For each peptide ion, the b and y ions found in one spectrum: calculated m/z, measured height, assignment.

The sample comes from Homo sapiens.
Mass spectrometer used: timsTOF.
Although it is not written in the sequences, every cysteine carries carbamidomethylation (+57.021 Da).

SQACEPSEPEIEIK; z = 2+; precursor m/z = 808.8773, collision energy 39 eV
389.239 [0.369] <y3>
447.166 [0.713] <b4>
502.324 [0.410] <y4>
576.208 [0.500] <b5>
631.366 [0.492] <y5>
728.419 [1.000] <y6>
857.461 [0.172] <y7>
889.336 [0.107] <b8>
944.494 [0.369] <y8>
1041.546 [0.853] <y9>
1170.589 [0.451] <y10>
1401.657 [0.492] <y12>

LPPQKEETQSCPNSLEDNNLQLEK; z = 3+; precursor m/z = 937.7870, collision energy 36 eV
308.197 [0.165] <b3>
757.378 [0.747] <y13^2>
822.436 [0.684] <b7>
855.412 [0.886] <b15^2>
995.463 [0.380] <y17^2>
1102.537 [1.000] <y9>
1298.604 [0.595] <b11>

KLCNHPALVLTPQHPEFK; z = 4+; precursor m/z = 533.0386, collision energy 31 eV
411.208 [1.000] <b7^2>
423.224 [0.642] <y3>
467.750 [0.447] <b8^2>
492.251 [0.453] <y8^2>
517.284 [0.616] <b9^2>
520.277 [0.509] <y4>
573.826 [0.440] <b10^2>
653.319 [0.340] <b5>
657.336 [0.409] <y5>
785.394 [0.403] <y6>
882.447 [0.308] <y7>
934.493 [0.195] <b8>
944.480 [0.572] <y16^2>
983.495 [0.208] <y8>
1033.561 [0.283] <b9>
1096.579 [0.113] <y9>

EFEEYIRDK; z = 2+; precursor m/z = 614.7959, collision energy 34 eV
277.118 [0.867] <b2>
531.325 [0.895] <y4>
694.388 [0.590] <y5>
823.431 [0.114] <y6>
952.473 [1.000] <y7>

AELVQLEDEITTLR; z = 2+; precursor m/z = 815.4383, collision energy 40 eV
314.171 [0.702] <b3>
389.251 [1.000] <y3>
413.239 [0.629] <b4>
490.298 [0.653] <y4>
541.298 [0.444] <b5>
603.382 [0.452] <y5>
654.382 [0.919] <b6>
732.425 [0.347] <y6>
783.425 [0.242] <b7>
847.452 [0.548] <y7>
976.495 [0.693] <y8>
1027.494 [0.484] <b9>
1089.579 [0.484] <y9>
1140.578 [0.250] <b10>
1217.637 [0.581] <y10>
1316.706 [0.185] <y11>

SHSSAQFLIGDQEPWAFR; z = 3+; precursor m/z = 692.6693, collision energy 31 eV
312.130 [0.276] <b3>
338.682 [0.497] <y5^2>
373.167 [0.319] <b7^2>
393.224 [0.476] <y3>
399.162 [0.119] <b4>
429.709 [0.481] <b8^2>
470.199 [0.373] <b5>
514.762 [0.692] <b10^2>
553.257 [0.438] <y9^2>
579.304 [0.346] <y4>
598.258 [0.427] <b6>
609.799 [0.497] <y10^2>
666.341 [0.200] <y11^2>
676.357 [0.584] <y5>
700.826 [0.438] <b13^2>
745.326 [1.000] <b7>
805.399 [0.378] <y6>
858.410 [0.395] <b8>
933.458 [0.416] <y7>
971.495 [0.330] <b9>
1048.485 [0.335] <y8>
1105.506 [0.108] <y9>
1218.590 [0.265] <y10>

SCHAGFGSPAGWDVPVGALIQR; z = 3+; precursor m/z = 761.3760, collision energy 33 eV
359.142 [0.585] <b7^2>
385.129 [0.546] <b3>
427.266 [0.625] <y8^2>
456.166 [0.132] <b4>
513.187 [0.368] <b5>
529.346 [0.434] <y4>
600.383 [0.355] <y5>
608.254 [0.487] <b12^2>
657.404 [0.763] <y6>
660.256 [0.447] <b6>
665.767 [1.000] <b13^2>
715.301 [0.408] <b14^2>
756.473 [0.335] <y7>
763.828 [0.388] <b15^2>
804.309 [0.349] <b8>
853.525 [0.612] <y8>
952.594 [0.395] <y9>
972.399 [0.303] <b10>
1029.421 [0.237] <b11>
1067.621 [0.375] <y10>
1330.527 [0.178] <b13>
1429.595 [0.276] <b14>

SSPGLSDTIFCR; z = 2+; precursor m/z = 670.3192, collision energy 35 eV
442.230 [0.820] <b5>
482.218 [0.641] <y3>
595.302 [0.641] <y4>
696.350 [1.000] <y5>
745.336 [0.436] <b8>
811.377 [0.496] <y6>
898.409 [0.846] <y7>
1011.493 [0.692] <y8>
1068.514 [0.282] <y9>
1165.519 [0.573] <b11>
1165.567 [0.675] <y10>

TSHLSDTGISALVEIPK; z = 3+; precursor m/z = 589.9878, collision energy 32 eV
357.250 [0.528] <y3>
385.245 [0.343] <y7^2>
486.292 [0.270] <y4>
526.262 [0.259] <b5>
585.361 [1.000] <y5>
641.289 [0.590] <b6>
698.445 [0.208] <y6>
742.337 [0.343] <b7>
799.358 [0.281] <b8>
856.514 [0.051] <y8>
912.442 [0.332] <b9>
1070.511 [0.112] <b11>

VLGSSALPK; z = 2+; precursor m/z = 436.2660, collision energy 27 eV
213.160 [0.485] <b2>
270.181 [0.527] <b3>
444.245 [0.353] <b5>
515.319 [0.371] <y5>
602.351 [0.515] <y6>
659.372 [0.329] <y7>
725.419 [0.521] <b8>
772.456 [1.000] <y8>